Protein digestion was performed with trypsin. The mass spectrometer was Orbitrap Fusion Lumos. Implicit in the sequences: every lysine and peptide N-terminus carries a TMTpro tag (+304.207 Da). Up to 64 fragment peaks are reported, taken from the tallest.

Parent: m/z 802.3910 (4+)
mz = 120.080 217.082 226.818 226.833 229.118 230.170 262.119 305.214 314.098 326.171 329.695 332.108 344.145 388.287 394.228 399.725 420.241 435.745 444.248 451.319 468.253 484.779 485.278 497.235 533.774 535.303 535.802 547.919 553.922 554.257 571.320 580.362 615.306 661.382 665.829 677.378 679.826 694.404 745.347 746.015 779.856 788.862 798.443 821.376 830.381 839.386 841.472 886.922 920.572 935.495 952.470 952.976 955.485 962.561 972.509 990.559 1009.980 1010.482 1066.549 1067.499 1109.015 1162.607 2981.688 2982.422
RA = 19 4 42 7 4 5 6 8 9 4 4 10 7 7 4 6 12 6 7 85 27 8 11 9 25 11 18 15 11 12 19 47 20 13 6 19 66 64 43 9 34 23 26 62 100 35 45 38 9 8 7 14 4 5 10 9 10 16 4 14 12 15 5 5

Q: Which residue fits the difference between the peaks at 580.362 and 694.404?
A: The separation is 114.042, consistent with asparagine (N) at residue mass 114.043.

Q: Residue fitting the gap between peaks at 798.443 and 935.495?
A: The interval measures 137.052 and matches histidine (H), residue mass 137.059.

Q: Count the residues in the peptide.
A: 22 amino acid residues.

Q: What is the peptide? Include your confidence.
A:
- DAGIHHMYEMSTLIDDTMFNEK - very high

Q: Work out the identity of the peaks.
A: y1 451.319; y2 580.362; y3 694.404; y4 841.472; y5 972.509; b1 420.241; b4 661.382; b5 798.443; b5++ 399.725; b6 935.495; b6++ 468.253; b7 1066.549; b7++ 533.774; b8++ 615.306; b9++ 679.826; b10++ 745.347; b10+++ 497.235; b11++ 788.862; b12++ 839.386; b14++ 952.470; b15++ 1009.980; b16++ 1067.499; y3-NH3 677.378; y5-NH3 955.485; b11-H2O++ 779.856; b12-H2O++ 830.381; b13-H2O++ 886.922; b17-H2O++ 1109.015; int DT 217.082; int ID 229.118; int FN 262.119; int DDT-H2O 314.098; int DDT 332.108; int IDD 344.145; imm. F 120.080; whole tag 305.214; b14++ M+1 952.976; b15++ M+1 1010.482

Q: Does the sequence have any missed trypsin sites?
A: None present.

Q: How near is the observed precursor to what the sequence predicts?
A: The error is -0.9 ppm relative to the theoretical m/z of 802.3918.